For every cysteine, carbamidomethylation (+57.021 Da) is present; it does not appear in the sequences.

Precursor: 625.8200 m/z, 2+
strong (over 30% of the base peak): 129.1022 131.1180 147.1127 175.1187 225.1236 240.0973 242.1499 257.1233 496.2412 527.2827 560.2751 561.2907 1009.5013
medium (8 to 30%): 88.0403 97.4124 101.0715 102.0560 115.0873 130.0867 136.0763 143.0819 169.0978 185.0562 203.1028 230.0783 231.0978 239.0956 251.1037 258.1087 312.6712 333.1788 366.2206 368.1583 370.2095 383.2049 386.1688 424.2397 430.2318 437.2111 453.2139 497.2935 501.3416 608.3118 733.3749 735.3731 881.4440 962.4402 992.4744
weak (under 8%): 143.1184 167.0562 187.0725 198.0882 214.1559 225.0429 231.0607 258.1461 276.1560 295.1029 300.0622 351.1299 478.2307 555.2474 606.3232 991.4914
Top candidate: IQQQ[Deamidated]QPPPGEK - likely, 80% or IQQQQ[Deamidated]PPPGEK - unlikely, 20%
From protein: Valine--tRNA ligase (VARS1, P26640); Protein's organism: Homo sapiens
What each peak is (top candidate): imm. Q (101.07); imm. E (102.06); y1-H2O (129.10); y1-NH3 (130.09); y1 (147.11); internal GE (187.07); a2 (214.16); b2-NH3 (225.12); b2 (242.15); internal QQ (257.12); internal QQ[Deamidated] (258.11); y2-H2O (258.15); y2 (276.16); y6++ (312.67); y3 (333.18); b3 (370.21); internal QQQ[Deamidated] (386.17); y4 (430.23); internal PPPGE (478.23); y9-H2O++ (496.24); y5 (527.28); y10-H2O++ (560.28); y6-H2O (606.32); y7-NH3 (735.37); y8 (881.44); y9-H2O (991.49); y9-NH3 (992.47); y9 (1009.50)

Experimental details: The sample originates from Homo sapiens. The enzyme used for digestion was trypsin. Precursor fragmentation: HCD.